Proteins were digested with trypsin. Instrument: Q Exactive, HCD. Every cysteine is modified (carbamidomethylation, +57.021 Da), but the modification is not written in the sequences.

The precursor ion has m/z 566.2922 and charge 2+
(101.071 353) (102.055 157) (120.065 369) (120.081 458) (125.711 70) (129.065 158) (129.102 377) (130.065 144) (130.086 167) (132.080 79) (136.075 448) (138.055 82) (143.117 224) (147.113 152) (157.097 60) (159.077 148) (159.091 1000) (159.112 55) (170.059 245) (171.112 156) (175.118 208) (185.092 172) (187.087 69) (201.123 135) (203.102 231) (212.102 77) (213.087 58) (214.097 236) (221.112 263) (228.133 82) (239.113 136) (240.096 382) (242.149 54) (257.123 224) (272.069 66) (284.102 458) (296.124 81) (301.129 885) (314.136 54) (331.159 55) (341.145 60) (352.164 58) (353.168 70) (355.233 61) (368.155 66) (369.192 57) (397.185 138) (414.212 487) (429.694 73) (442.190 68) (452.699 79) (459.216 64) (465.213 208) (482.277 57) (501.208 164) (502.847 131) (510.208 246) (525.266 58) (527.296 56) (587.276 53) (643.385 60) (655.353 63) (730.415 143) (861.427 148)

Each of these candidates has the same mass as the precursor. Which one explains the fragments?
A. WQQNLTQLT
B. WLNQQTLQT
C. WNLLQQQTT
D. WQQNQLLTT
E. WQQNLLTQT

C, namely WNLLQQQTT.

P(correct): 99%
Peaks accounted for:
- Q immonium, 101.071
- y1-H2O+, 102.055
- y1+, 120.065
- W immonium, 159.091
- y2-H2O+, 203.102
- y2+, 221.112
- b2-NH3+, 284.102
- b2+, 301.129
- y3-H2O+, 331.159
- internal LLQ, 355.233
- b3-NH3+, 397.185
- b3+, 414.212
- y4-H2O+, 459.216
- b4+, 527.296
- y5-H2O+, 587.276
- b5+, 655.353